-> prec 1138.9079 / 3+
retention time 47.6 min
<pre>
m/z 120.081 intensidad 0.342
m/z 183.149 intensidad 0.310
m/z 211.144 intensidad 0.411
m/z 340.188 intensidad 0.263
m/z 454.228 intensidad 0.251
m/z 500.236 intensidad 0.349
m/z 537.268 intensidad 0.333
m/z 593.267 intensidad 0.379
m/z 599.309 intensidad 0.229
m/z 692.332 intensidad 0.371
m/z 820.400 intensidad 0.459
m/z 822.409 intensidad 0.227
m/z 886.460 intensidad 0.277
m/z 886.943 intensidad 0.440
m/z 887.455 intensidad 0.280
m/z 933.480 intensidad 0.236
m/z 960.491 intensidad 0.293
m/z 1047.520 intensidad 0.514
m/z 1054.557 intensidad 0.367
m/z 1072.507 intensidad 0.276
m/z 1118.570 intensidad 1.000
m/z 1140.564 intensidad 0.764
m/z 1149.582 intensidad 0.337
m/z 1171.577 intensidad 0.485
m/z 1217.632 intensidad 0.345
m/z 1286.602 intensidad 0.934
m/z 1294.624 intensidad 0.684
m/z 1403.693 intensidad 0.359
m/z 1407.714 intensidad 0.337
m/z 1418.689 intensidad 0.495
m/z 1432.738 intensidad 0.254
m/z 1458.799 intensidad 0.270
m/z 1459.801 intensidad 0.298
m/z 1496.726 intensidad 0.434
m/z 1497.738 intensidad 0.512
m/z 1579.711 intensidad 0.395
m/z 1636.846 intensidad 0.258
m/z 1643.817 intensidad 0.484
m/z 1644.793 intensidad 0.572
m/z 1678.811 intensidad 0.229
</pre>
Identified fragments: 593.267 = y(5), 820.400 = y(7) +NI, 933.480 = y(8) +L, 1047.520 = y(9) +N, 1118.570 = y(10) +A, 1217.632 = y(11) +V, 1432.738 = y(13) +NT, 886.460 = y(16) 2+ +PLE, 1072.507 = b(10), 1171.577 = b(11) +V, 1286.602 = b(12) +D, 692.332 = b(13) 2+ +P, 1496.726 = b(14) +I, 1643.817 = b(15) +F, 822.409 = b(15) 2+, 1140.564 = b(21)-NH3 2+, 183.149 = int. PI-CO, 211.144 = int. PI, 340.188 = int. PLE, 454.228 = int. PLEN, 120.081 = immonium F, 1497.738 = b(14) 13C
Proposed peptide: GLLGSQHYTDVDPIFPLENTVANLNIDM[+15.9949]VGR (prob. 90%)
Modifications: oxidation on M28
Calculated monoisotopic mass: 3413.6926 Da
Matched intensity: 59%
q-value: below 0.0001
Organism: Cellulophaga lytica
Precursor neutral mass: 3413.702 Da
Order not shown by the fragments: G1-D10, P16-E18, N19-T20, N25-I26, D27-R31

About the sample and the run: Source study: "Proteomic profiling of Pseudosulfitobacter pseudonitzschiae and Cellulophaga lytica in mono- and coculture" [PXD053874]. The study's record names Cellulophaga lytica and Pseudosulfitobacter pseudonitzschiae. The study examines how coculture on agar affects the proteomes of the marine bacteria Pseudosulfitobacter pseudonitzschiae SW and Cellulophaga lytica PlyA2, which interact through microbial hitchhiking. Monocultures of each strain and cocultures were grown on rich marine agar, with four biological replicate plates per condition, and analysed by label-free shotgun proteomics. Protein cleavage by trypsin. Spectra from Orbitrap Exploris 480, fragmentation method HCD.